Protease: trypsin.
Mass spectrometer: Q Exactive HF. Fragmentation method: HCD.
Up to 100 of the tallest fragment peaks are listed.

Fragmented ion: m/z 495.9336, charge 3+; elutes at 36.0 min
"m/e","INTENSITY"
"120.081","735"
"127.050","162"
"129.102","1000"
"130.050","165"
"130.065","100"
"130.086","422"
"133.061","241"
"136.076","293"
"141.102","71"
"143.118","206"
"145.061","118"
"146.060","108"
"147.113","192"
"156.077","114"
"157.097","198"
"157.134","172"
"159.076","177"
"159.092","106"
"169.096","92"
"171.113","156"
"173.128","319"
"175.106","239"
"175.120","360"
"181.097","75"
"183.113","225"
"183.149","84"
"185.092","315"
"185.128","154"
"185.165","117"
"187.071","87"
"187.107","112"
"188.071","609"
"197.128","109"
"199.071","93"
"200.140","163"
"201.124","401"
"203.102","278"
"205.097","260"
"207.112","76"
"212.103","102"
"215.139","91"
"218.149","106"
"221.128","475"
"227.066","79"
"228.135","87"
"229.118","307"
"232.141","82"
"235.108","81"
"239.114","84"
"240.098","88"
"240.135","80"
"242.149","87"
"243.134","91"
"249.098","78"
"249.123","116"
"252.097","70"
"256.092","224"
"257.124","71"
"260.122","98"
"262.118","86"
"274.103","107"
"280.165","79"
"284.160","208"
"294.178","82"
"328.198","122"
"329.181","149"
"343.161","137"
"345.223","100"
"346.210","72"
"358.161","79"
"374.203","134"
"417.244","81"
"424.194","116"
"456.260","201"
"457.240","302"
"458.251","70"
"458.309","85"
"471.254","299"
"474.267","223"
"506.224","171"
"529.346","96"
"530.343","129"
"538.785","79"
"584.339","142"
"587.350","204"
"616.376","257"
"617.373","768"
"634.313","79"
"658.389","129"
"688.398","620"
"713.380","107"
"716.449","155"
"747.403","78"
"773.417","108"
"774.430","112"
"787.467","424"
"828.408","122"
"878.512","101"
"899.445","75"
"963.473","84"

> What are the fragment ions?
147.113 (y1) | 218.149 (y2) | 346.210 (y3) | 474.267 (y4) | 587.350 (y5) | 294.178 (y5^2+) | 658.389 (y6) | 773.417 (y7) | 471.254 (b4) | 584.339 (b5) | 713.380 (b6) | 828.408 (b7) | 899.445 (b8) | 129.102 (y1-H2O) | 130.086 (y1-NH3) | 200.140 (y2-H2O) | 201.124 (y2-NH3) | 328.198 (y3-H2O) | 329.181 (y3-NH3) | 457.240 (y4-NH3) | 284.160 (b5-NH3^2+)

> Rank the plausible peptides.
1. KLNDLEDALQQAK (firm)

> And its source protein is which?
Keratin, type II cytoskeletal 1 (KRT1, P04264, Homo sapiens), residues 443 to 455.

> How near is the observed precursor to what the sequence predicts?
The expected m/z is 495.9351, making the error -3.0 ppm.